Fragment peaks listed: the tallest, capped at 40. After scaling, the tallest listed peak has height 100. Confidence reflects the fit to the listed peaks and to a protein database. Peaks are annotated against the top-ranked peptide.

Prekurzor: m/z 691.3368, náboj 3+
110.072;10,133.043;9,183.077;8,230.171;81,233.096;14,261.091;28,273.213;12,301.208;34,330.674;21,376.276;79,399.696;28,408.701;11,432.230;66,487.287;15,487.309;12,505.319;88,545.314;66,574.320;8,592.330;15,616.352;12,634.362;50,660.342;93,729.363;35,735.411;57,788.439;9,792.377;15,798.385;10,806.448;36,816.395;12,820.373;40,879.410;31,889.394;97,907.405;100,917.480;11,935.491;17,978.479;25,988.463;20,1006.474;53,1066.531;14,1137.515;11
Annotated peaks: 376.276 is y1, 505.319 is y2, 634.362 is y3, 735.411 is y4, 806.448 is y5, 935.491 is y6, 1066.531 is y7, 432.230 is b2, 545.314 is b3, 660.342 is b4, 820.373 is b5, 907.405 is b6, 1006.474 is b7, 1137.515 is b8, 487.309 is y2-18, 616.352 is y3-18, 788.439 is y5-18, 917.480 is y6-18, 889.394 is b6-18, 988.463 is b7-18, 792.377 is a5, 879.410 is a6, 978.479 is a7, 233.096 is ME-28 internal, 261.091 is ME internal, 133.043 is immonium C(cam), 230.171 is intact tag
Top candidate: (+229.16)-SDIN(+0.98)C(+57.02)SVMEATEEK(+229.16) (confident)
Modifications: a TMT 6/10/11-plex tag on the N-terminus, deamidation on N4, carbamidomethylation on C5 and a TMT 6/10/11-plex tag on K14
Chemical formula: C79[13C]8H144N18[15N]2O33S2
Theoretical neutral mass: 2070.9855 Da
Mass error: +1.5 ppm
Protein: Dipeptidyl peptidase 1 (Ctsc, P97821)
Observed mass: 2070.989 Da

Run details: Species: Mus musculus. Sample details: strain: C57BL/6J; material: pancreatic islets.